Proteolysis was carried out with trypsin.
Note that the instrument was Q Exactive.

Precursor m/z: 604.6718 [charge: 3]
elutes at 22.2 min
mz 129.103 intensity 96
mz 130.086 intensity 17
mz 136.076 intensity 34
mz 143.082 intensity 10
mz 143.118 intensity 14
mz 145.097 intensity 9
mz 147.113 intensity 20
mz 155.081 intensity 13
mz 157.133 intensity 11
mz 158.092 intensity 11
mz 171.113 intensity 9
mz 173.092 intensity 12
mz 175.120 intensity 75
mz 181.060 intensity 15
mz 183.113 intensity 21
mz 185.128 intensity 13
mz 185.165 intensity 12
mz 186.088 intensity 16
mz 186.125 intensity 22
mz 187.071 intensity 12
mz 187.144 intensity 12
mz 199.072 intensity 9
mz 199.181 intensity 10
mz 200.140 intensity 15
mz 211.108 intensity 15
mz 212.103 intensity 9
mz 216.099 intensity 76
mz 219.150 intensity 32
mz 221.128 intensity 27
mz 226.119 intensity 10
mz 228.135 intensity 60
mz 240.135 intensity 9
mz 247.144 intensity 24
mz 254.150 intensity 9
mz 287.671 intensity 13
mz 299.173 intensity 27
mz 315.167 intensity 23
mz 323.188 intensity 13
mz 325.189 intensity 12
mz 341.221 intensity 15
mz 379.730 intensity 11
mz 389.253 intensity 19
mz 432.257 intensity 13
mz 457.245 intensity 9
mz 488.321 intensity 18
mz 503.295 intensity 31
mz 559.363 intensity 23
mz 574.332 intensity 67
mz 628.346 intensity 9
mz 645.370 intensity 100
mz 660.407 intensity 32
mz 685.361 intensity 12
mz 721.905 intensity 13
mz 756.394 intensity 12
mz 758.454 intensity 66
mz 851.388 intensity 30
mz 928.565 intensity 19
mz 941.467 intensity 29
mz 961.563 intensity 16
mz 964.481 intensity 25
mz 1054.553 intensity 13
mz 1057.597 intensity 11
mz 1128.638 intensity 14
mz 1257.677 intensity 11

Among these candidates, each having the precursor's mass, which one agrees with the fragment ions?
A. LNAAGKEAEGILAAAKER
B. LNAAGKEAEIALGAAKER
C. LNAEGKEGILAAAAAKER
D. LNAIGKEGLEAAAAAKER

Option A: LNAAGKEAEGILAAAKER.

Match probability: 99%
Peak annotations: 175.12 y1, 432.26 y3, 503.30 y4, 574.33 y5, 287.67 y5 2+, 645.37 y6, 323.19 y6 2+, 758.45 y7, 379.73 y7 2+, 928.57 y9, 1057.60 y10, 1128.64 y11, 1257.68 y12, 721.91 y14 2+, 228.14 b2, 299.17 b3, 941.47 b10, 1054.55 b11, 158.09 y1-NH3, 628.35 y6-NH3, 211.11 b2-NH3, 200.14 a2, 143.08 int. AA, 143.12 int. GI-CO, 157.13 int. LA-CO, 171.11 int. GI, 185.13 int. LA, 186.09 int. NA, 186.13 int. GK, 187.07 int. EG
Another precursor seems to contribute: SQVFSTAADNQTAVTIR/3 at m/z 603.65, with 216.10 b2, 315.17 b3, 389.25 y3, 488.32 y4, 660.41 y6